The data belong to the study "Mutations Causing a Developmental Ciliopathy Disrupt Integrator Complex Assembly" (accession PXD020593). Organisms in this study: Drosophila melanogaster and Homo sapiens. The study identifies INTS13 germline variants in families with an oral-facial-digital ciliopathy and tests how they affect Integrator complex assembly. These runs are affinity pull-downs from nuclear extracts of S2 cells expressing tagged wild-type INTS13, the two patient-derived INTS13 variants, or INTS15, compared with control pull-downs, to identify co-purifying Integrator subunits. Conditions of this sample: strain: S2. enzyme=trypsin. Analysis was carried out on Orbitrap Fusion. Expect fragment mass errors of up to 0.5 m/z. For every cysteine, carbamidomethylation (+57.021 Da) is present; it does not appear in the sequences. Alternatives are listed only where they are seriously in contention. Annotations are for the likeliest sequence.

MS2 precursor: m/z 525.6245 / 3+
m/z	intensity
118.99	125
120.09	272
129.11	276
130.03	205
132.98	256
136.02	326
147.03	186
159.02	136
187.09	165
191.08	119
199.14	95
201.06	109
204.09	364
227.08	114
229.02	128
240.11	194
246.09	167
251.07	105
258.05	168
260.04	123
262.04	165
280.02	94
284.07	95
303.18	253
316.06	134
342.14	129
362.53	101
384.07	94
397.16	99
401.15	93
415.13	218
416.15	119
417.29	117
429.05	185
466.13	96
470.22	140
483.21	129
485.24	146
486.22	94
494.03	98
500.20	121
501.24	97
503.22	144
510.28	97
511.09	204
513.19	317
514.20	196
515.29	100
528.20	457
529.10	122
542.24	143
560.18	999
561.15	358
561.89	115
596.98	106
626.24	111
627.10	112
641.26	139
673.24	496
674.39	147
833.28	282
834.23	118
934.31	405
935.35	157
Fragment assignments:
m/z 147.03: y(1) +K
m/z 204.09: y(2) +G
m/z 303.18: y(3) +V
m/z 503.22: y(5) +SL
m/z 560.18: y(6) +G
m/z 673.24: y(7) +L
m/z 833.28: y(8) +C
m/z 934.31: y(9) +T
m/z 187.09: b(2) +VS
m/z 415.13: b(4) +NN
m/z 528.20: b(5) +L
m/z 641.26: b(6) +I
m/z 485.24: y(5)-H2O
m/z 542.24: y(6)-H2O
m/z 284.07: b(3)-NH3
m/z 397.16: b(4)-H2O
m/z 510.28: b(5)-H2O
m/z 159.02: a(2)
m/z 529.10: b(5) isotope
m/z 561.15: y(6) isotope
m/z 674.39: y(7) isotope
m/z 834.23: y(8) isotope
m/z 935.35: y(9) isotope
Assignment: VSNNLITCLGSLVGK 99%
Formula: C67H119N19O22S
Calculated monoisotopic mass: 1573.8498 Da
Error: +1.2 ppm
Explained intensity: 49%
Species: Drosophila melanogaster
Neutral mass: 1573.852 Da